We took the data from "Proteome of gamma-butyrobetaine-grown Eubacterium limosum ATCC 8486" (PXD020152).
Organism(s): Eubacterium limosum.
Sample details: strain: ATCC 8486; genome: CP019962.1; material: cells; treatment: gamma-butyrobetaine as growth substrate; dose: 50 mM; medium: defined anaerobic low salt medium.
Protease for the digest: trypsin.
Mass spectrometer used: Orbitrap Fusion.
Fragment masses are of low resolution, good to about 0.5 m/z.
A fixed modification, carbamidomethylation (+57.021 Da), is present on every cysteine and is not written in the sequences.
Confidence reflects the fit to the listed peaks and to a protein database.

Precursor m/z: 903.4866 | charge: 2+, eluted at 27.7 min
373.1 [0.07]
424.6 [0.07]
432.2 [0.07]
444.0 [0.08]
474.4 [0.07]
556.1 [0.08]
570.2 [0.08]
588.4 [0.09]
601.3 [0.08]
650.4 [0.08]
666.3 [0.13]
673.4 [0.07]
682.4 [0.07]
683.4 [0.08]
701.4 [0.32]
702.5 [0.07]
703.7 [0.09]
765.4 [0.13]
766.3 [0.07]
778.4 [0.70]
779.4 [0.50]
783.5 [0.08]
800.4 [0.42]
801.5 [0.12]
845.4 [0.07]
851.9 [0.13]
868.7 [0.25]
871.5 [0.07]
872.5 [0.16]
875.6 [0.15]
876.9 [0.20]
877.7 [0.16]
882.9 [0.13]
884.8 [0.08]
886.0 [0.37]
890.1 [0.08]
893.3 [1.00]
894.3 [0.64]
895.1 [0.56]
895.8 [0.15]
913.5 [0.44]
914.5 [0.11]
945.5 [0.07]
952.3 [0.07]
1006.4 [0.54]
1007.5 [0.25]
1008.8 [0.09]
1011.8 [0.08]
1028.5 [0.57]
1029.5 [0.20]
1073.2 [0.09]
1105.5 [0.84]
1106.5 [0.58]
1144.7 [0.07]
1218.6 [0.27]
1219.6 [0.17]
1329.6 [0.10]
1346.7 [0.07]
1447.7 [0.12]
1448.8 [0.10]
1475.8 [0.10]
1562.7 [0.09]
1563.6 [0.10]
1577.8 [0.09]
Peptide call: KTETQIVIN(+0.98)GAAFTSPK - 99%
Modified residues: deamidation on N9
Elemental formula: C80H132N20O27
Error: +0.9 ppm
Explained intensity: 59%
Bonds covered: 9 of 16
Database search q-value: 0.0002
Order not shown by the fragments: K1-E3, T4-Q5, G10-A11, A12-T14, P16-K17
Annotated peaks:
373.1 [0.07] <n/a>
424.6 [0.07] <n/a>
432.2 [0.07] <n/a>
444.0 [0.08] <n/a>
474.4 [0.07] <n/a>
556.1 [0.08] <n/a>
570.2 [0.08] <b5-H2O>
588.4 [0.09] <b5>
601.3 [0.08] <n/a>
650.4 [0.08] <y6>
666.3 [0.13] <n/a>
673.4 [0.07] <a6>
682.4 [0.07] <n/a>
683.4 [0.08] <b6-H2O>
701.4 [0.32] <b6>
702.5 [0.07] <b6 M+1>
703.7 [0.09] <n/a>
765.4 [0.13] <n/a>
766.3 [0.07] <n/a>
778.4 [0.70] <y8>
779.4 [0.50] <n/a>
783.5 [0.08] <n/a>
800.4 [0.42] <b7>
801.5 [0.12] <b7 M+1>
845.4 [0.07] <n/a>
851.9 [0.13] <n/a>
868.7 [0.25] <n/a>
871.5 [0.07] <n/a>
872.5 [0.16] <n/a>
875.6 [0.15] <n/a>
876.9 [0.20] <n/a>
877.7 [0.16] <n/a>
882.9 [0.13] <n/a>
884.8 [0.08] <n/a>
886.0 [0.37] <n/a>
890.1 [0.08] <n/a>
893.3 [1.00] <y9>
894.3 [0.64] <n/a>
895.1 [0.56] <n/a>
895.8 [0.15] <n/a>
913.5 [0.44] <b8>
914.5 [0.11] <b8 M+1>
945.5 [0.07] <n/a>
952.3 [0.07] <n/a>
1006.4 [0.54] <y10>
1007.5 [0.25] <y10 M+1>
1008.8 [0.09] <n/a>
1011.8 [0.08] <n/a>
1028.5 [0.57] <b9>
1029.5 [0.20] <b9 M+1>
1073.2 [0.09] <n/a>
1105.5 [0.84] <y11>
1106.5 [0.58] <y11 M+1>
1144.7 [0.07] <n/a>
1218.6 [0.27] <y12>
1219.6 [0.17] <y12 M+1>
1329.6 [0.10] <y13-NH3>
1346.7 [0.07] <n/a>
1447.7 [0.12] <y14>
1448.8 [0.10] <y14 M+1>
1475.8 [0.10] <b14>
1562.7 [0.09] <b15>
1563.6 [0.10] <b15 M+1>
1577.8 [0.09] <n/a>